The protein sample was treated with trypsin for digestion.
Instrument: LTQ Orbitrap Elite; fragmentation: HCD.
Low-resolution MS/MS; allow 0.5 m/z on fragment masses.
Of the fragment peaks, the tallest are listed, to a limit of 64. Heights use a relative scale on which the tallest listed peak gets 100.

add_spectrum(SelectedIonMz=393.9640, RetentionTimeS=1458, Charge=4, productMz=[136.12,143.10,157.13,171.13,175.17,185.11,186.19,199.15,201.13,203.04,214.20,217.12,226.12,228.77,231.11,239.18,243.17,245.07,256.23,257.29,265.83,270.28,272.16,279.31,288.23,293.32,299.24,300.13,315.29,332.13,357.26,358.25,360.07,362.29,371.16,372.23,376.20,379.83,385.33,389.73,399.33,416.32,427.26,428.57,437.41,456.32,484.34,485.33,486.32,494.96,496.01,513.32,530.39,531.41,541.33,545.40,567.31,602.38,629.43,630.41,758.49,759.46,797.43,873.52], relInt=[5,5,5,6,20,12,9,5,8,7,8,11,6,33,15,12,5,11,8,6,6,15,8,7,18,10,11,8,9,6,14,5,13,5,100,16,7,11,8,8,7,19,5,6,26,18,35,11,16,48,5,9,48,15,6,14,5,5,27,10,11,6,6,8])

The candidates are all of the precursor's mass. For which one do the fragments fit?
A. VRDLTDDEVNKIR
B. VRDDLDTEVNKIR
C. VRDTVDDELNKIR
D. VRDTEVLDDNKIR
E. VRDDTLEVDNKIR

Answer: A
Number of matched b and y ions: 18 for A, 16 for B, 8 for C, 11 for D and 13 for E.

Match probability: 99%
Fragment matches:
y1 175.17
y2 288.23
y3 416.32
y4 530.39
y4(2+) 265.83
y5 629.43
y5(2+) 315.29
y6 758.49
y6(2+) 379.83
y7 873.52
y7(2+) 437.41
y8(2+) 494.96
y9(2+) 545.40
b2 256.23
b3 371.16
b4 484.34
b5(2+) 293.32
y1-H2O 157.13
y2-H2O 270.28
b2-NH3 239.18
b5-H2O 567.31
b7-H2O 797.43
a4 456.32
y4-NH3 or b9-H2O(2+) 513.32
p-H2O(4+) 389.73
b3 iso1 372.23
b4 iso1 485.33
y4 iso1 531.41
y5 iso1 630.41
y6 iso1 759.46